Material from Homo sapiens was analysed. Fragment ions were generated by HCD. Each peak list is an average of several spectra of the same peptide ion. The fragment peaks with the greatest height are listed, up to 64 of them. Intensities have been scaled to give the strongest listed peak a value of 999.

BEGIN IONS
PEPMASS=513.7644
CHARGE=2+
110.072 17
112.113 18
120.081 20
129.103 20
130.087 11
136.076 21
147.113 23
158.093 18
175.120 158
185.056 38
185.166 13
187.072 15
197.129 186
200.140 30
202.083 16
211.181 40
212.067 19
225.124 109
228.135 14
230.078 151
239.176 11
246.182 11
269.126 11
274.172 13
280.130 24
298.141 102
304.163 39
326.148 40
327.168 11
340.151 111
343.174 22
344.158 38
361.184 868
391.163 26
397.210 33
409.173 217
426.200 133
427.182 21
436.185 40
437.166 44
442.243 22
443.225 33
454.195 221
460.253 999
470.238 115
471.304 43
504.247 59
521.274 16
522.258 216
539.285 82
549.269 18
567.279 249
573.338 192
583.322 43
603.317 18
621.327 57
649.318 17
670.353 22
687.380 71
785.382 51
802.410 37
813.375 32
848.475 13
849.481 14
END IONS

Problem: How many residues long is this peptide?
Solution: 9 amino acid residues.

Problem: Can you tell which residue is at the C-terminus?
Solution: The residue is arginine (R).

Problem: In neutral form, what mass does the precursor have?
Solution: It comes to 1025.514 Da, via (m/z − 1.00728) × 2.

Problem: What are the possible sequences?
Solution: Q[Gln->pyro-Glu]LDNIVGER - very strong

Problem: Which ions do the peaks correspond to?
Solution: y1-NH3 at 158.093, y1 at 175.120, int(GE) at 187.072, a2 at 197.129, int(NI-CO) at 200.140, int(DN-CO) at 202.083, b2 at 225.124, int(NI) at 228.135, int(DN) at 230.078, y2 at 304.163, b3 at 340.151, y3-H2O at 343.174, y3-NH3 at 344.158, y3 at 361.184, a4 at 426.200, b4-H2O at 436.185, b4-NH3 at 437.166, y4-H2O at 442.243, y4-NH3 at 443.225, b4 at 454.195, y4 at 460.253, a5 at 539.285, b5-H2O at 549.269, b5 at 567.279, y5 at 573.338, b6-NH3 at 649.318, y6-NH3 at 670.353, y6 at 687.380, y7-NH3 at 785.382, y7 at 802.410

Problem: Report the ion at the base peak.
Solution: It is y4 at m/z 460.253: the last 4 residues (VGER), charge 1+.